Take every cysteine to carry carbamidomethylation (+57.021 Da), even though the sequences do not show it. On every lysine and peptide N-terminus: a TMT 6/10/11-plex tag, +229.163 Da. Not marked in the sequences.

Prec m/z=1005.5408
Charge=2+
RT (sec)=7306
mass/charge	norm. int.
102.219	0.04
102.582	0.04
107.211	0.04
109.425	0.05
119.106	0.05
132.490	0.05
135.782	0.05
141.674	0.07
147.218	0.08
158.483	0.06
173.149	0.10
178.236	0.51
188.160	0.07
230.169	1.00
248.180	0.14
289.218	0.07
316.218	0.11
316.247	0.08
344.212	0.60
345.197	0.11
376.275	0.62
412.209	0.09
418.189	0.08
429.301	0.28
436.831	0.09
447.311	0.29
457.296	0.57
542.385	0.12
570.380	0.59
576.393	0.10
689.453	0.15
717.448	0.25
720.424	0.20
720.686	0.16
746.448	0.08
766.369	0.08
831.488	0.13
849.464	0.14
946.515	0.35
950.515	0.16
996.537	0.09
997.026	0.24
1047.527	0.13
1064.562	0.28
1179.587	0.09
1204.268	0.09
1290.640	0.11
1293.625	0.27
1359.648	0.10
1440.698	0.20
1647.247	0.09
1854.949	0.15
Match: NLLFNDNTECLAK (prob. 99%)
Formula: C82[13C]8H146N20[15N]2O27S; Monoisotopic mass: 2009.0658 Da; Mass error: +0.6 ppm; Explained intensity: 72%; Bonds covered: 11 of 12; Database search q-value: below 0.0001; From protein: Lactotransferrin (LTF, A0ABI7ZHK1); Location: 657-669; Species: Felis catus; Measured neutral mass: 2009.067 Da; Order not shown by the fragments: C10-L11
Explained peaks:
230.169: cleaved tag
316.218: a1
344.212: b1
376.275: y1
429.301: a2
447.311: y2
457.296: b2
542.385: a3
570.380: b3
689.453: a4
717.448: b4
720.424: y4
831.488: b5
849.464: y5
946.515: b6
950.515: y6
996.537: precursor-H2O^2
997.026: precursor-NH3^2
1047.527: y7-NH3
1064.562: y7
1179.587: y8
1290.640: b9
1293.625: y9
1440.698: y10

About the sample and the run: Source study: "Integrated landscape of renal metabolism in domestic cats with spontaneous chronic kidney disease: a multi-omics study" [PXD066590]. The analysed material came from Felis catus. Sample conditions: material: kidney cortex. Protease: trypsin. Instrument of acquisition: Orbitrap Fusion Lumos.